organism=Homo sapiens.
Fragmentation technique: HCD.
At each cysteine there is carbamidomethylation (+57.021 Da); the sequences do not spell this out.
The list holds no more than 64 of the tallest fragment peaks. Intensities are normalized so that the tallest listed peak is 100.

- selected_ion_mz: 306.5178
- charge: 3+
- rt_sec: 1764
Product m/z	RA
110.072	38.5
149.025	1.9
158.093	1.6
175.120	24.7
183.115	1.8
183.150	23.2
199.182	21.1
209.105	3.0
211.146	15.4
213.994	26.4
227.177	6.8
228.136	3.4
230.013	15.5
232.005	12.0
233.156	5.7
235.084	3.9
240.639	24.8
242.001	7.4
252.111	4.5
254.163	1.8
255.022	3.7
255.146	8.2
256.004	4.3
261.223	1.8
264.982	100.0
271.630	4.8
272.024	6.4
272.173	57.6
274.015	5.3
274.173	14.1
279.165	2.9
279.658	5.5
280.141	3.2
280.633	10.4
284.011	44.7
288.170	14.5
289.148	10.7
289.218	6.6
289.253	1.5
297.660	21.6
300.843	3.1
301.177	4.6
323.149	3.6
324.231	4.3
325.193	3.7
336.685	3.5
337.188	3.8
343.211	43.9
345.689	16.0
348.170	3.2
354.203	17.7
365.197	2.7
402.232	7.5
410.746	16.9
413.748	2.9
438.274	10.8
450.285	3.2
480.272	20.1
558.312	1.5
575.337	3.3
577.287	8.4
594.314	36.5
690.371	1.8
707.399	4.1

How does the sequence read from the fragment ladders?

The precursor appears at m/z 306.5178 with charge 3+; its neutral mass is 916.532 Da.

y ladder (C-terminus first), start = water + proton (19.018):
y1 175.120: +156.102 = R
y2 272.173: +97.053 = P
y3 343.211: +71.038 = A
y4 480.272: +137.061 = H
y5 594.314: +114.042 = N
y6 707.399: +113.085 = L/I
Step from the final y ion to the whole peptide (MH+): 210.14 = possibly L/I + P

Stepping through the b ions from the N-terminus, beginning from a proton (1.007):
b2 211.146: +210.139 = possibly L/I + P
b3 324.231: +113.085 = L/I
b4 438.274: +114.043 = N
b5 575.337: +137.063 = H
(MH+ - H2O) less the final b ion: 324.19 = a stretch that the mass alone does not identify

So far the sequence reads {210.139}LNHAPR, with masses in place of the unread parts. Any L could be I.

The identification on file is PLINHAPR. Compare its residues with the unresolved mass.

210.139 Da is PL, whose residues add up to 210.137.
Total: 916.524 Da calculated, 916.532 Da from the precursor.

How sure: high
Peaks accounted for:
y1 175.120
y2 272.173
y3 343.211
y4 480.272
y4^2+ 240.639
y5 594.314
y5^2+ 297.660
y6 707.399
y6^2+ 354.203
y7^2+ 410.746
b2 211.146
b3 324.231
b4 438.274
b5 575.337
b5^2+ 288.170
y1-NH3 158.093
y2-H2O 254.163
y2-NH3 255.146
y5-NH3 577.287
y5-NH3^2+ 289.148
y6-NH3 690.371
y6-NH3^2+ 345.689
y7-NH3^2+ 402.232
b5-NH3 558.312
b5-H2O^2+ 279.165
b5-NH3^2+ 279.658
a2 183.150
precursor-NH3^3+ 300.843
internal LI-CO 199.182
internal HA 209.105
internal LI 227.177
internal IN 228.136
internal NH 252.111
internal NHA 323.149
internal INH 365.197
immonium H 110.072